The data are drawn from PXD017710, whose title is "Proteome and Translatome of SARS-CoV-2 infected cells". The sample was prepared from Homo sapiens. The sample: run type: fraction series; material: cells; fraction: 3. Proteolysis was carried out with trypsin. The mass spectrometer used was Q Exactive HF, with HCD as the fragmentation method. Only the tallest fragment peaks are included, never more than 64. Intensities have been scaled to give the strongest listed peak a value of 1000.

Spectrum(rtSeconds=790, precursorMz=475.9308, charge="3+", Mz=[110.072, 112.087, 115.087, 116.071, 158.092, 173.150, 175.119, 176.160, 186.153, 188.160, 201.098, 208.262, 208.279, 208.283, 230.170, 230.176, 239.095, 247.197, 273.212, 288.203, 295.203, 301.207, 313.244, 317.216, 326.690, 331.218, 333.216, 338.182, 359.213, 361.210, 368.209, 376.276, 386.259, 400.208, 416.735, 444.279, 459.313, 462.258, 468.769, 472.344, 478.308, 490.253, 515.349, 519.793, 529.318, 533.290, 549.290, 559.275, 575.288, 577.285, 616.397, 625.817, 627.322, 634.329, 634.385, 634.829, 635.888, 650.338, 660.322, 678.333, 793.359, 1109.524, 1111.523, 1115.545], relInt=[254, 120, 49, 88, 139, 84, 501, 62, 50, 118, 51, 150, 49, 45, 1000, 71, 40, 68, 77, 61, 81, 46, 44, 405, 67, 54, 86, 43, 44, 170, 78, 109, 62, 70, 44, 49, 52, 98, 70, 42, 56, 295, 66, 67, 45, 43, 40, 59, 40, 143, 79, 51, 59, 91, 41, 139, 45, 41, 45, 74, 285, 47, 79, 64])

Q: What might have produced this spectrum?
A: [TMT6plex]-MESTDTK[TMT6plex]R, near certain

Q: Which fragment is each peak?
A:
230.170	intact tag
175.119	y1
317.216	y3++
490.253	b2
793.359	b5
361.210	b1
577.285	b3
158.092	y1-NH3
112.087	immonium R-NH3
462.258	a2
333.216	a1
616.397	y3-NH3
678.333	b4
468.769	y6++
515.349	y2-NH3
559.275	b3-H2O
660.322	b4-H2O
416.735	y5-NH3++
533.290	y7++
650.338	a4
549.290	a3